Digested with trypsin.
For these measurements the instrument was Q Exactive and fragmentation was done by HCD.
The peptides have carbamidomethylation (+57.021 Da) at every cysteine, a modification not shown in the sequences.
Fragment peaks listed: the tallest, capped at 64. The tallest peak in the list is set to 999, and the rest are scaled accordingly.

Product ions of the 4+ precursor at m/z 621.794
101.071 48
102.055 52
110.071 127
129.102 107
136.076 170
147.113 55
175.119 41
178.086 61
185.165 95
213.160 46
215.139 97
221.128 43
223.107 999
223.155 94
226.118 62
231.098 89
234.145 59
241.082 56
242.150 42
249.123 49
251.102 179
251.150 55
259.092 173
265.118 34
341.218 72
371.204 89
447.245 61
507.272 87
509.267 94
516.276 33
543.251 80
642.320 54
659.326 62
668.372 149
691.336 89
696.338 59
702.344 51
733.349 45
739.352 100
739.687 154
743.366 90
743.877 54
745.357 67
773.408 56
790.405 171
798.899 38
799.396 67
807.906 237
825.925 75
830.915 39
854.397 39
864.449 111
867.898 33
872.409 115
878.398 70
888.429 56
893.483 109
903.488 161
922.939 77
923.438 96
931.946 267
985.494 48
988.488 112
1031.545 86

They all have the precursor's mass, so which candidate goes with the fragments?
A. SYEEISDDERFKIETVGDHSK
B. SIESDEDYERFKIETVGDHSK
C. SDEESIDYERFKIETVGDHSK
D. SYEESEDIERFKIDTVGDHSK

The answer is A, SYEEISDDERFKIETVGDHSK. Ion types: b and y; matched: 17 for A, 9 for B, 9 for C and 11 for D.

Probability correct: 0.99
What each peak is: a2 = 223.107, y16(2+) = 931.946, b2 = 251.102, int. EE = 259.092, Imm-Y = 136.076, Imm-H = 110.071, y8 = 872.409, y17(2+) = 988.488, y1-H2O = 129.102, y16-NH3(2+) = 923.438, y7 = 743.366, int. ET = 231.098, y3 = 371.204, y5 = 543.251, y16-H2O(2+) = 922.939, y19(3+) = 745.357, y17(3+) = 659.326, y2 = 234.145, y15(2+) = 888.429, int. EE-H2O = 241.082, y13(2+) = 773.408, y1 = 147.113, y6 = 642.320, Imm-E = 102.055, y18(3+) = 702.344, y9 = 985.494, y8-H2O = 854.397, y14(2+) = 830.915